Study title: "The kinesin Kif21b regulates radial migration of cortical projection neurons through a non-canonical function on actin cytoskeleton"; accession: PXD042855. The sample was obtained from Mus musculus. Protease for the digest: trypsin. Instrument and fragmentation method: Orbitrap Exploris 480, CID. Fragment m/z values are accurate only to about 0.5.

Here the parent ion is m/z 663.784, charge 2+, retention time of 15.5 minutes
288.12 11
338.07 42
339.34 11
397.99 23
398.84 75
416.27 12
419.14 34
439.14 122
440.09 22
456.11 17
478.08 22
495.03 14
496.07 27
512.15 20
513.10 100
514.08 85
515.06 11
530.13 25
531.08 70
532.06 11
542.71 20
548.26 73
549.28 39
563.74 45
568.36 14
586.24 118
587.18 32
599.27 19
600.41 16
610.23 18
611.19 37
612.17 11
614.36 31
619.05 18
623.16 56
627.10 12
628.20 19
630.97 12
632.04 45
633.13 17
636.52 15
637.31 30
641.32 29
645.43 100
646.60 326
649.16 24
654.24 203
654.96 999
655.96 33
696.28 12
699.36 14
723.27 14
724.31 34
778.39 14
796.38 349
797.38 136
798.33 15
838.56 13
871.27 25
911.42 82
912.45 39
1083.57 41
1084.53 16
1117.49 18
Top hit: QN[+0.9840]GDDPLM[+15.9949]TYR (confidence 60%); alternatively Q[+0.9840]NGDDPLM[+15.9949]TYR (confidence 35%)
Source protein: Prelamin-A/C (Lmna, P48678)
Fragment assignments (top candidate): 338.07 is y2 | 439.14 is y3 | 586.24 is y4 | 796.38 is y6 | 911.42 is y7 | 1083.57 is y9 | 531.08 is b5 | 397.99 is b4-H2O | 513.10 is b5-H2O | 611.19 is b6-NH3 | 724.31 is b7-NH3 | 871.27 is b8-NH3 | 654.96 is prec-H2O++ | 440.09 is y3 isotope | 532.06 is b5 isotope | 587.18 is y4 isotope | 612.17 is b6-NH3 isotope | 797.38 is y6 isotope | 912.45 is y7 isotope | 1084.53 is y9 isotope